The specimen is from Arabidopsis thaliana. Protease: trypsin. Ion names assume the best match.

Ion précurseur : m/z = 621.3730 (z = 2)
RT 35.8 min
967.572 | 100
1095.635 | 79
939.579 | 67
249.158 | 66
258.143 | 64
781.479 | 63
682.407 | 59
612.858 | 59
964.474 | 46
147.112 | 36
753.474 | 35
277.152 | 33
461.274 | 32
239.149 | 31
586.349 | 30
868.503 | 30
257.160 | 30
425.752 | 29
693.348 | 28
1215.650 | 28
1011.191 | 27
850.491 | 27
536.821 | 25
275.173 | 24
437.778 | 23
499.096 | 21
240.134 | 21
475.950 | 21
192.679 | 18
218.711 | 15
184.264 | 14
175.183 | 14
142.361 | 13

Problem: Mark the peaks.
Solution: y1 +K = 147.112, y2 +Q = 275.173, y4 +SV = 461.274, b6 = 682.407, b7 +V = 781.479, b8 +S = 868.503, b9 +V = 967.572, b10 +Q = 1095.635, y2-H2O = 257.160, y2-NH3 = 258.143, b2-NH3 = 239.149, b8-H2O = 850.491, b8-H2O++ = 425.752, a9 = 939.579, precursor-NH3++ = 612.858

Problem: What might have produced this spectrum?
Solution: {"VRVPMVVSVQK": "very strong, 99%"}

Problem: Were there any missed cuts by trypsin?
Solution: The peptide has 1, after R2.

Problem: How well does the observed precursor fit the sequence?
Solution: The calculated value is m/z 621.3736, and the resulting error is -0.9 ppm.

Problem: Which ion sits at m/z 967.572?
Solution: What appears at m/z 967.572 is b9, namely the first 9 residues (VRVPMVVSV), charge 1+.